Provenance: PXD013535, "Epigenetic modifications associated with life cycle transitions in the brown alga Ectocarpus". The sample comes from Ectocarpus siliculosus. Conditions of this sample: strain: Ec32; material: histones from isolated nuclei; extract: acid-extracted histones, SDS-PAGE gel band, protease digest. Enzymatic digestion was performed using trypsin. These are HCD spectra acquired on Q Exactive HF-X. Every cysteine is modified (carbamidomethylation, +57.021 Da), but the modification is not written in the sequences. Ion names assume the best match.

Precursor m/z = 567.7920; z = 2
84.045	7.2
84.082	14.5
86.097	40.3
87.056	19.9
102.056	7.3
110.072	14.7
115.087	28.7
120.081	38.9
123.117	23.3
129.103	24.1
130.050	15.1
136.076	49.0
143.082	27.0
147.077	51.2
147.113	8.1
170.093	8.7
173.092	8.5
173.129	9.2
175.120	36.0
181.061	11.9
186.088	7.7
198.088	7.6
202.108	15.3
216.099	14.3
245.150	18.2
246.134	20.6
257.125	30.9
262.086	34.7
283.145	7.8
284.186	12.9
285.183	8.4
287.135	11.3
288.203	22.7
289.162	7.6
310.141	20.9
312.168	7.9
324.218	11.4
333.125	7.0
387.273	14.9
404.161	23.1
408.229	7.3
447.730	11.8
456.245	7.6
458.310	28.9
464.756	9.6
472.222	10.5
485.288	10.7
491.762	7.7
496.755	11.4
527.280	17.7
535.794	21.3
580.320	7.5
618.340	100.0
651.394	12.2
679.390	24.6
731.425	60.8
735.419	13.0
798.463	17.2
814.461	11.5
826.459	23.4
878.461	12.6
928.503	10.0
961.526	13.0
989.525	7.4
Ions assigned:
m/z 175.12: y(1)
m/z 288.20: y(2)
m/z 387.27: y(3)
m/z 458.31: y(4)
m/z 618.34: y(5)
m/z 731.43: y(6)
m/z 878.46: y(7)
m/z 496.76: y(8)^2+
m/z 143.08: b(2)
m/z 257.13: b(3)
m/z 404.16: b(4)
m/z 814.46: y(7)-CH4SO
m/z 928.50: y(8)-CH4SO
m/z 464.76: y(8)-CH4SO^2+
m/z 115.09: a(2)
m/z 535.79: p-CH4SO^2+
m/z 333.13: int ANM[+15.9949]
m/z 86.10: immonium L/I
m/z 87.06: immonium N
Best hit: AANM[+15.9949]ICAVLR
Certainty: very strong
Other possibilities: none close
PTMs: oxidation on M4
Formula: C46H83N15O14S2
Monoisotopic mass: 1133.5685 Da
Error: +0.8 ppm
Explained intensity: 43%
Backbone bonds with an ion: 8 of 9
Source protein: K Homology domain-containing protein (Esi_0037_0044, D8LLL1)